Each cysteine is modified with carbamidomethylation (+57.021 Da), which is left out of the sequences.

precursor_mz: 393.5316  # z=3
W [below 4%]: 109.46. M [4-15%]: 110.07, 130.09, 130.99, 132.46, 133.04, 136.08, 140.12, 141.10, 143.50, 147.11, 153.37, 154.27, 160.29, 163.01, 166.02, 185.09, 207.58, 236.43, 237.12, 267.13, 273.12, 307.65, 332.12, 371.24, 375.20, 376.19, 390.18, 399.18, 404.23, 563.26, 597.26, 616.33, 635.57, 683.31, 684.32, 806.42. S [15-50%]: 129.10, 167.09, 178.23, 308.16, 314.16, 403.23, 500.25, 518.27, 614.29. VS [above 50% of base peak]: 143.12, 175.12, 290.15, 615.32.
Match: VHMVT(+79.97)KIDR
How sure: 99%
Modifications: phosphorylation on T5
Monoisotopic mass: 1177.5679 Da
Intensity explained: 30%
Backbone bonds with an ion: 4 of 8
Stretches of unproven order: V1-H2, M3-K6
What each peak is: imm(H) at 110.07 | y_1 at 175.12 | b_2 at 237.12 | y_2-NH3 at 273.12 | y_2 at 290.15 | y_5-H3PO4++ at 307.65 | y_3 at 403.23 | y_3 iso1 at 404.23

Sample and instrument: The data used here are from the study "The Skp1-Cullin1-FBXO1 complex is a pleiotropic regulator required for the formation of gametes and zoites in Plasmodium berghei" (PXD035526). The sample was taken from Plasmodium berghei anka. Experimental condition: strain: ANKA; extract: anti-HA co-immunoprecipitation. Low-resolution MS/MS; allow 0.5 m/z on fragment masses.